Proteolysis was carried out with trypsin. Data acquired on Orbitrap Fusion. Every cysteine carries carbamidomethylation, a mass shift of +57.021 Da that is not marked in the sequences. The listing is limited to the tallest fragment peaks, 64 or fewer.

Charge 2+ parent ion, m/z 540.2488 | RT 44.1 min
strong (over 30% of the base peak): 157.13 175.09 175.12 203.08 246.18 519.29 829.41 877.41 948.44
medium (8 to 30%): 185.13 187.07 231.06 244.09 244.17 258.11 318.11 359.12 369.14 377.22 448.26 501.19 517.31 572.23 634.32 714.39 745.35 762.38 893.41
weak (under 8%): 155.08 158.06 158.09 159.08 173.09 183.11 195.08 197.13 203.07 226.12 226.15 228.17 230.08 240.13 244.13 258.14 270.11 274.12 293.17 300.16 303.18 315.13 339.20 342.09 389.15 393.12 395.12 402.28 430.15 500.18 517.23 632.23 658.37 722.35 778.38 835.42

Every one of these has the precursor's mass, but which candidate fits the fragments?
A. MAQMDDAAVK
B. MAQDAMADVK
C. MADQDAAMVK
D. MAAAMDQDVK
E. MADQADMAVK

C, that is, MADQDAAMVK.

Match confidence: 99%
Identified fragments: 175.09 is a(2), 877.41 is y(8), 203.08 is b(2), 948.44 is y(9), 519.29 is y(5), 246.18 is y(2), 377.22 is y(3), 634.32 is y(6), 448.26 is y(4), 244.09 is int(DQ), 745.35 is y(7)-NH3, 318.11 is b(3), 258.11 is int(DAA), 762.38 is y(7), 187.07 is int(AD), 359.12 is int(DQD), 430.15 is int(ADQD), 389.15 is int(DAAM), 315.13 is int(ADQ), 159.08 is int(AD-CO), 274.12 is int(AAM), 632.23 is b(6), 228.17 is y(2)-H2O